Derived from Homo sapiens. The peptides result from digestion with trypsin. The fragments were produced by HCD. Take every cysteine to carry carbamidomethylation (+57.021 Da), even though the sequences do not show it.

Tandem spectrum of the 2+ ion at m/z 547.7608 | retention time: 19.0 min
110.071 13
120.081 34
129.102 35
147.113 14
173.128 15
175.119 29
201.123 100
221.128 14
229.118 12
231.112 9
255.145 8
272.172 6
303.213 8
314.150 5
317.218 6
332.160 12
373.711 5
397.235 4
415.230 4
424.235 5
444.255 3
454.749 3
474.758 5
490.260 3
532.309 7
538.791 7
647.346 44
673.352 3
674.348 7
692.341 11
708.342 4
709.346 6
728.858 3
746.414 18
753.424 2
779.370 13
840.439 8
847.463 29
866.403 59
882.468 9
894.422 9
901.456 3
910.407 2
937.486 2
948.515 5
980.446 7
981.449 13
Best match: DISSCSQGIK
How sure: 0.99
Other possibilities: none
Elemental formula: C43H75N13O18S | Calculated monoisotopic mass: 1093.5074 Da | Matched intensity: 41% | Bond coverage: 6 of 9 | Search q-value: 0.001 | Measured neutral mass: 1093.507 Da | Order not shown by the fragments: D1-I2, S6-Q7, G8-I9
What each peak is:
- 147.113: y1
- 317.218: y3
- 532.309: y5
- 692.341: y6
- 779.370: y7
- 866.403: y8
- 229.118: b2
- 129.102: y1-18
- 201.123: a2